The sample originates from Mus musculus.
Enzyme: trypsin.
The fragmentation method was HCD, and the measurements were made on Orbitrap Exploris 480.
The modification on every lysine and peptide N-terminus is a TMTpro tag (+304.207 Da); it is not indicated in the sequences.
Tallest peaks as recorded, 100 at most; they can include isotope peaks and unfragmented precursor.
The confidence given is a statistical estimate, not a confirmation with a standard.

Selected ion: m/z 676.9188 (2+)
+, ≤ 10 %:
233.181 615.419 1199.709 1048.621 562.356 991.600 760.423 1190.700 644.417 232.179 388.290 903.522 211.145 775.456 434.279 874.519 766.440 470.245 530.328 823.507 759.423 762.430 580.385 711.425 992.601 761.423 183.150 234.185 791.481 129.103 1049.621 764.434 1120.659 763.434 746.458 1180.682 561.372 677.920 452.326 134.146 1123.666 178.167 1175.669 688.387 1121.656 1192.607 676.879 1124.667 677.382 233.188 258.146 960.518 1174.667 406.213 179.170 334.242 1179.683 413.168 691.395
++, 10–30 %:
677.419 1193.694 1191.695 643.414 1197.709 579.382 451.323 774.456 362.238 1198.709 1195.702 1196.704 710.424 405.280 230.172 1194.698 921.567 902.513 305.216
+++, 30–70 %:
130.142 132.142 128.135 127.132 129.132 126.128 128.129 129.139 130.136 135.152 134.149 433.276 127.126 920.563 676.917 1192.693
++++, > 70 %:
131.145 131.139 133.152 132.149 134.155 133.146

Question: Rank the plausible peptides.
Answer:
1. GAPLMQK (0.99)

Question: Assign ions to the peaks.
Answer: 451.323 is y1 | 579.382 is y2 | 710.424 is y3 | 823.507 is y4 | 920.563 is y5 | 991.600 is y6 | 362.238 is b1 | 433.276 is b2 | 530.328 is b3 | 643.414 is b4 | 774.456 is b5 | 902.513 is b6 | 561.372 is y2-H2O | 562.356 is y2-NH3 | 334.242 is a1 | 405.280 is a2 | 615.419 is a4 | 746.458 is a5 | 874.519 is a6 | 676.917 is p^2+ | 183.150 is int PL-CO | 211.145 is int PL | 470.245 is int PLMQ | 305.216 is whole tag | 126.128 is reporter | 127.126 is reporter | 127.132 is reporter | 128.129 is reporter | 128.135 is reporter | 129.132 is reporter | 129.139 is reporter | 130.136 is reporter | 130.142 is reporter | 131.139 is reporter | 131.145 is reporter | 132.142 is reporter | 132.149 is reporter | 133.146 is reporter | 133.152 is reporter | 134.146 is reporter | 134.149 is reporter | 134.155 is reporter | 135.152 is reporter | 434.279 is b2 M+1 | 452.326 is y1 M+1 | 580.385 is y2 M+1 | 644.417 is b4 M+1 | 677.419 is p^2+ M+1 | 677.920 is p^2+ M+2 | 711.425 is y3 M+1 | 775.456 is b5 M+1 | 903.522 is b6 M+1 | 921.567 is y5 M+1 | 992.601 is y6 M+1

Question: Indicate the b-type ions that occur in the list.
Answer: b1, b2, b3, b4, b5 and b6.

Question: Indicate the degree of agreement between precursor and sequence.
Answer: We calculate m/z 676.9144, so the error is +6.5 ppm.

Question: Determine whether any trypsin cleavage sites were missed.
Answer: Missed cleavages: none.